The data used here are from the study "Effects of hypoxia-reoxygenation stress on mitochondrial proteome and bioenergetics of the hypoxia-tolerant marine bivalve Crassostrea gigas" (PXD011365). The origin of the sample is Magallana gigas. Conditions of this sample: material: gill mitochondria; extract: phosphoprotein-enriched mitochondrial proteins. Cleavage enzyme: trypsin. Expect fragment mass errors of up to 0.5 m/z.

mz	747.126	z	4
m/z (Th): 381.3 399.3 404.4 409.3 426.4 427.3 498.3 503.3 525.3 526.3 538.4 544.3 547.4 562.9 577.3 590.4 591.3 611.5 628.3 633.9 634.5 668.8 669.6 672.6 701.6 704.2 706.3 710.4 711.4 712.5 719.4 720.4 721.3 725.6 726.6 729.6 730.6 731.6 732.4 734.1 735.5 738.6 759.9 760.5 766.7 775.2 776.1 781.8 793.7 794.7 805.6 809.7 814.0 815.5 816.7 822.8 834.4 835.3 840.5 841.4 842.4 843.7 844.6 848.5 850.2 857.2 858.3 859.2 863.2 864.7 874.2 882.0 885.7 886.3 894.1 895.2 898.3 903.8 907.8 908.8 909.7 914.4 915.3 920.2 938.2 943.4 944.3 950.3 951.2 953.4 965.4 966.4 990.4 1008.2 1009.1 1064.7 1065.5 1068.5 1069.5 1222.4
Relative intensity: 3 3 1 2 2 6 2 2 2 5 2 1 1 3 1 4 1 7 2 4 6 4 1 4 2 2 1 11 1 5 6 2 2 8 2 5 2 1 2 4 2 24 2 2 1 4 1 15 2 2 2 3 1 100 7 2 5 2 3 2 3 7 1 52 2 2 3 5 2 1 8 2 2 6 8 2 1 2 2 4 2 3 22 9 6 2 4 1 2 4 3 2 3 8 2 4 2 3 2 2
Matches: {"QDSLVTDVIDITHVLDKQMDESVQTR": "confident, 99%"}
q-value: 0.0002
Neutral mass: 2984.475 Da
Residues whose order the peaks leave open: Q1-D2, S3-L4, D7-V8, D10-I11, H13-V14, L15-Q18, D20-E21, S22-R26
Peak annotations: 427.3: b4-NH3, 590.4: y5, 591.3: y5 13C, 710.4: b13-H2O^2 or y18^3, 725.6: y12^2, 781.8: y20^3, 815.5: y21^3, 834.4: y7, 835.3: y7 13C, 840.5: b8-H2O, 841.4: b8-H2O 13C, 843.7: y14^2, 848.5: y22^3, 858.3: b8, 894.1: y15^2, 915.3: y24^3, 965.4: y8, 966.4: y8 13C, 1008.2: y17^2, 1064.7: y18^2